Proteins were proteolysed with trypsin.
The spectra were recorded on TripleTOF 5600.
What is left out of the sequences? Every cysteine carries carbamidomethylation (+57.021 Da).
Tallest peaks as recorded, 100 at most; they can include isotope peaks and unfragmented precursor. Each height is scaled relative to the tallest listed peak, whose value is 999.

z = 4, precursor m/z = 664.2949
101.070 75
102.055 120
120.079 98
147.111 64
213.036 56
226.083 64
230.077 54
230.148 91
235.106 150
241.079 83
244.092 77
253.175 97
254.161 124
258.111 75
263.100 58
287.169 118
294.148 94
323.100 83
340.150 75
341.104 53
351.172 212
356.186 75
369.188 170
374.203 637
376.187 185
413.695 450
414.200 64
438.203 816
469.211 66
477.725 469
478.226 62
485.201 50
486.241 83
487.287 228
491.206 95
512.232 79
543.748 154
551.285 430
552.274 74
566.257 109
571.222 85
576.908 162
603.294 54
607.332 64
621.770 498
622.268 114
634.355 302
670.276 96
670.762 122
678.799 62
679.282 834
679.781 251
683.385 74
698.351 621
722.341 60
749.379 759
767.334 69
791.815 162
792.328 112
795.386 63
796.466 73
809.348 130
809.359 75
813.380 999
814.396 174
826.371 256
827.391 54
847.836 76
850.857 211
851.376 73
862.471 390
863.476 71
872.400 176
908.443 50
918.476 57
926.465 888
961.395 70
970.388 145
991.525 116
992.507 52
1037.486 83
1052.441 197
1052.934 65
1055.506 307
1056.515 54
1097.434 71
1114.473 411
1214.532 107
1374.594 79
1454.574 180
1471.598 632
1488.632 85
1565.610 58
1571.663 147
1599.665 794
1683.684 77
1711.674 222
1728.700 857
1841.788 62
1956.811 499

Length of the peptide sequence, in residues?
Length: 22 residues.

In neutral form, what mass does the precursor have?
First m/z − 1.00728, then × 4: 2653.150 Da.

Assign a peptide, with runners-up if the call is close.
RPDRGEDQCQDNQELDFISGM(+15.99)K
Reliability: firm

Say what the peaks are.
* 147.11 = y(1)
* 294.15 = y(2)
* 351.17 = y(3)
* 438.20 = y(4)
* 551.29 = y(5)
* 698.35 = y(6)
* 813.38 = y(7)
* 926.47 = y(8)
* 1055.51 = y(9)
* 850.86 = y(14)++
* 254.16 = b(2)
* 369.19 = b(3)
* 356.19 = b(6)++
* 826.37 = b(7)
* 413.70 = b(7)++
* 477.73 = b(8)++
* 1114.47 = b(9)
* 621.77 = b(10)++
* 679.28 = b(11)++
* 1471.60 = b(12)
* 491.21 = b(12)+++
* 1599.67 = b(13)
* 1728.70 = b(14)
* 576.91 = b(14)+++
* 1841.79 = b(15)
* 1956.81 = b(16)
* 1052.44 = b(17)++
* 230.15 = y(2)-CH4SO
* 287.17 = y(3)-CH4SO
* 374.20 = y(4)-CH4SO
* 487.29 = y(5)-CH4SO
* 634.36 = y(6)-CH4SO
* 749.38 = y(7)-CH4SO
* 862.47 = y(8)-CH4SO
* 908.44 = y(8)-H2O
* 1037.49 = y(9)-H2O
* 1683.68 = y(14)-NH3
* 809.36 = b(7)-NH3
* 469.21 = b(8)-NH3++
* 1097.43 = b(9)-NH3
* 670.28 = b(11)-H2O++
* 670.76 = b(11)-NH3++
* 1454.57 = b(12)-NH3
* 791.82 = b(13)-NH3++
* 1711.67 = b(14)-NH3
* 970.39 = b(16)-NH3++
* 1571.66 = a(13)
* 230.08 = int. DN
* 235.11 = int. DF-CO
* 244.09 = int. DQ
* 258.11 = int. QE
* 263.10 = int. DF
* 376.19 = int. LDF
* 101.07 = imm Q
* 102.06 = imm E
* 120.08 = imm F
* 414.20 = b(7)++ iso1
* 478.23 = b(8)++ iso1
* 622.27 = b(10)++ iso1
* 679.78 = b(11)++ iso1
* 863.48 = y(8)-CH4SO iso1
* 1052.93 = b(17)++ iso1
* 1056.52 = y(9) iso1

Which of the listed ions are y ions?
y1, y2, y3, y4, y5, y6, y7, y8, y9 and y14.

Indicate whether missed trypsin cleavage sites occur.
Cleavage was missed after R4, for a total of 1.

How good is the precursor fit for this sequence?
The error is +0.3 ppm relative to the theoretical m/z of 664.2947.

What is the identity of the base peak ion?
The m/z 813.380 peak is y(7), meaning the last 7 residues (DFISGMK), charge 1+.